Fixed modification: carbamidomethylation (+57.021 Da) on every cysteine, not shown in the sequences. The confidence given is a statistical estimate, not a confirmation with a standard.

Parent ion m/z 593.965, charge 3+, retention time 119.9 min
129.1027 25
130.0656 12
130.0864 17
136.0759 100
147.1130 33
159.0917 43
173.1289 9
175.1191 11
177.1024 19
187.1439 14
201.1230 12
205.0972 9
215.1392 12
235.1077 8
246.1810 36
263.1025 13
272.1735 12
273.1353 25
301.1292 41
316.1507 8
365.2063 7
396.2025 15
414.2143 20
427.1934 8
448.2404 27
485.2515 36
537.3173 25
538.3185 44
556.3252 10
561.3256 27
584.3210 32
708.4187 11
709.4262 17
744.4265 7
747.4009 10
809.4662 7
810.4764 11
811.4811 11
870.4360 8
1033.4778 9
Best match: HYIAVYGDNWISDVK (confident, 99%)
PTMs: none
Monoisotopic mass: 1778.8628 Da
Cleavages seen: 9 of 14
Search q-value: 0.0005
Protein match: J domain-containing protein (dnj-16, C1P627)
Taxon: Caenorhabditis elegans
Order not fixed by the main ion series: H1-Y2, Y6-N9, S12-D13
Matched peaks: 129.1027 -> y1-H2O, 130.0864 -> y1-NH3, 136.0759 -> Imm-Y, 147.1130 -> y1, 159.0917 -> Imm-W, 173.1289 -> int. IS-CO, 201.1230 -> int. IS, 246.1810 -> y2, 273.1353 -> a2, 301.1292 -> b2, 316.1507 -> int. ISD, 396.2025 -> b3-H2O, 414.2143 -> b3, 448.2404 -> y4, 485.2515 -> b4, 556.3252 -> a5, 561.3256 -> y5, 584.3210 -> b5, 747.4009 -> y6, 1033.4778 -> b9

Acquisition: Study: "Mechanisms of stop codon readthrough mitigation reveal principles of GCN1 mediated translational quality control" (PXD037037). Species listed for the study: Caenorhabditis elegans and Homo sapiens. Enzyme: trypsin. The instrument was Q Exactive HF, and the fragmentation method was HCD.